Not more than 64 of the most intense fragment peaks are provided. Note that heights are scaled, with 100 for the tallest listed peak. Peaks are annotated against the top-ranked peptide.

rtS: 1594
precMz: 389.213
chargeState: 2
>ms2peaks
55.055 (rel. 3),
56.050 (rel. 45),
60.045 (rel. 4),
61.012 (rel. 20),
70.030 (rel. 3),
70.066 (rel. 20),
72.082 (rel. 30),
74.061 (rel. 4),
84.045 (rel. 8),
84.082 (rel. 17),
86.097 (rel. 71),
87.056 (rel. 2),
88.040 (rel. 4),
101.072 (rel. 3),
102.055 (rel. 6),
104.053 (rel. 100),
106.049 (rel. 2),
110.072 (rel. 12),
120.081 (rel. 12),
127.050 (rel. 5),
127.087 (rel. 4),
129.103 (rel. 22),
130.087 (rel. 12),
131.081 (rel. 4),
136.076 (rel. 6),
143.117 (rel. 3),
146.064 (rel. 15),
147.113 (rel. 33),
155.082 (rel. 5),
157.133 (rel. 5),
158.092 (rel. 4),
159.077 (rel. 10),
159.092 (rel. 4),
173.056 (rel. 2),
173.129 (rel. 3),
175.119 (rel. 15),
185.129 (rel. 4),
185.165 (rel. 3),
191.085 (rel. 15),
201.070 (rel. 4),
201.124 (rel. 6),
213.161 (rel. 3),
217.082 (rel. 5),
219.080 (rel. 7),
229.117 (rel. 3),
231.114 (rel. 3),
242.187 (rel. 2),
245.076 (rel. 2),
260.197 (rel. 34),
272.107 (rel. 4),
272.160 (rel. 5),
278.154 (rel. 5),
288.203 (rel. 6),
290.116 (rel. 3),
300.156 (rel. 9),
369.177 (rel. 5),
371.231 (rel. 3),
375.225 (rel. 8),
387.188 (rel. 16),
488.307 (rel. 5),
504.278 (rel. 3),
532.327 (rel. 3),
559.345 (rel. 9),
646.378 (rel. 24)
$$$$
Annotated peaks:
* 60.05 = Imm-S
* 84.08 = Imm-K-NH3
* 86.10 = Imm-L/I
* 88.04 = Imm-D
* 104.05 = Imm-M
* 129.10 = y1-H2O
* 130.09 = y1-NH3
* 131.08 = int SA-CO
* 147.11 = y1
* 157.13 = int AL-CO
* 159.08 = int SA
* 185.13 = int AL
* 191.09 = a2
* 201.07 = b2-H2O
* 201.12 = int LD-CO
* 219.08 = b2
* 229.12 = int LD
* 242.19 = y2-H2O
* 260.20 = y2
* 272.11 = b3-H2O
* 272.16 = int SAL
* 290.12 = b3
* 300.16 = int ALD
* 375.23 = y3
* 387.19 = int SALD
* 488.31 = y4
* 559.35 = y5
* 646.38 = y6
Plausible peptides:
  MSALDIK	99%
Mods: none; Molecular formula: C33H60N8O11S; Calculated monoisotopic mass: 776.4102 Da; Bonds covered: 6 of 6; Measured neutral mass: 776.411 Da

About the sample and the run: The digest was prepared with trypsin. Tandem mass spectra were obtained by HCD.